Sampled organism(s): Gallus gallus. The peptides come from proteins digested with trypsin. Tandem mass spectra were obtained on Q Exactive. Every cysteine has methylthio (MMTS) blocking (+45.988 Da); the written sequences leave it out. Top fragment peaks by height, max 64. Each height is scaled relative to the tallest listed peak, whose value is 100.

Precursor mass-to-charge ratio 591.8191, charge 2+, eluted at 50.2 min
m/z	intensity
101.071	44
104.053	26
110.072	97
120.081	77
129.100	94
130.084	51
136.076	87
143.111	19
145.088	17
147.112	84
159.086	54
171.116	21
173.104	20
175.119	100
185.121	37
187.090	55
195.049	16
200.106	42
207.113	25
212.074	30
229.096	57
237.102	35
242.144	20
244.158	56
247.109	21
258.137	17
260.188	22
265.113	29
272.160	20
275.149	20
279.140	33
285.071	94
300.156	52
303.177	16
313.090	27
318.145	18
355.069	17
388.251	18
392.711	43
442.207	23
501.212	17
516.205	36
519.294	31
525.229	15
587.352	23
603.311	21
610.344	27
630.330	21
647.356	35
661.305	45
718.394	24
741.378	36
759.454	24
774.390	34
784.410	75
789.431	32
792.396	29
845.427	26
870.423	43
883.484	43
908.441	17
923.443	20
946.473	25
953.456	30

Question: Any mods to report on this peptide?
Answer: None to report.

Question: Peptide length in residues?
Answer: Number of residues: 11.

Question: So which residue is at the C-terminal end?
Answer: Lysine [K].

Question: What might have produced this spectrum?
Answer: DAIVHQAGMLK (99%)

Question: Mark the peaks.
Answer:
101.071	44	imm(Q)
104.053	26	imm(M)
110.072	97	imm(H)
120.081	77	n/a
129.100	94	n/a
130.084	51	y1-NH3
136.076	87	n/a
143.111	19	n/a
145.088	17	n/a
147.112	84	y1
159.086	54	n/a
171.116	21	n/a
173.104	20	n/a
175.119	100	n/a
185.121	37	n/a
187.090	55	n/a
195.049	16	n/a
200.106	42	n/a
207.113	25	n/a
212.074	30	n/a
229.096	57	n/a
237.102	35	n/a
242.144	20	n/a
244.158	56	n/a
247.109	21	n/a
258.137	17	n/a
260.188	22	n/a
265.113	29	n/a
272.160	20	a3
275.149	20	n/a
279.140	33	n/a
285.071	94	n/a
300.156	52	b3
303.177	16	n/a
313.090	27	n/a
318.145	18	n/a
355.069	17	n/a
388.251	18	n/a
392.711	43	y7^2
442.207	23	n/a
501.212	17	n/a
516.205	36	n/a
519.294	31	y5
525.229	15	n/a
587.352	23	n/a
603.311	21	n/a
610.344	27	n/a
630.330	21	y6-NH3
647.356	35	y6
661.305	45	n/a
718.394	24	n/a
741.378	36	n/a
759.454	24	n/a
774.390	34	b8-H2O
784.410	75	y7
789.431	32	n/a
792.396	29	b8
845.427	26	n/a
870.423	43	n/a
883.484	43	y8
908.441	17	n/a
923.443	20	b9
946.473	25	n/a
953.456	30	n/a

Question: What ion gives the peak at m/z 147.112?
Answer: The peak at m/z 147.112 comes from y1, that is, the last residue (K), charge 1+.

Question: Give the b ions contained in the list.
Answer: b3, b8 and b9.

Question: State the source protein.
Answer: Arp2/3 complex 34 kDa subunit (ARPC2, A0A8V0Z9S5), residues 107 to 117.

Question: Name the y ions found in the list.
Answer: y1, y5, y6, y7 and y8.